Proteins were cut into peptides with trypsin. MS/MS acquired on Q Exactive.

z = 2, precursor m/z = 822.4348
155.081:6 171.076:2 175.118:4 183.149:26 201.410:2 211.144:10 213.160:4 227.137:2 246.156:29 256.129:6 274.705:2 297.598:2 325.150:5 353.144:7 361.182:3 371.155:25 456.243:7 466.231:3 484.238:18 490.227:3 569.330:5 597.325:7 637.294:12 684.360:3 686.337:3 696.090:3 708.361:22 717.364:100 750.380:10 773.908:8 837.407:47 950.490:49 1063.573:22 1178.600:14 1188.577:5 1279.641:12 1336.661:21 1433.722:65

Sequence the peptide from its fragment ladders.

Precursor m/z 822.4348 at 2+ works out to 1642.855 Da neutral mass.

y ladder (C-terminus first), start = water + proton (19.018):
y1 175.118: +156.100 = R
y2 246.156: +71.038 = A
y3 361.182: +115.026 = D
y4 490.227: +129.045 = E
y5 637.294: +147.067 = F
y6 750.380: +113.086 = L/I
y7 837.407: +87.027 = S
y8 950.490: +113.083 = L/I
y9 1063.573: +113.083 = L/I
y10 1178.600: +115.027 = D
y11 1279.641: +101.041 = T
y12 1336.661: +57.020 = G
y13 1433.722: +97.061 = P
Intact peptide (MH+) less the final y ion: 210.14 = a gap, perhaps L/I + P

Sequence with mass gaps: {210.14}PGTDLLSLFEDAR. Any L could be I.

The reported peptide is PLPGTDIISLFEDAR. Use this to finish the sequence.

- PL: calculated 210.137, observed 210.14
The peptide's calculated mass is 1642.857 Da.

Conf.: high
Interpreted peaks: y1 (175.118), y2 (246.156), y3 (361.182), y4 (490.227), y5 (637.294), y6 (750.380), y7 (837.407), y8 (950.490), y9 (1063.573), y10 (1178.600), y11 (1279.641), y12 (1336.661), y13 (1433.722), y13++ (717.364), y14++ (773.908), b2 (211.144), y13-H2O++ (708.361), a2 (183.149), PG internal (155.081), PGT internal (256.129), PGTD internal (371.155), PGTDI internal (484.238), PGTDII internal (597.325)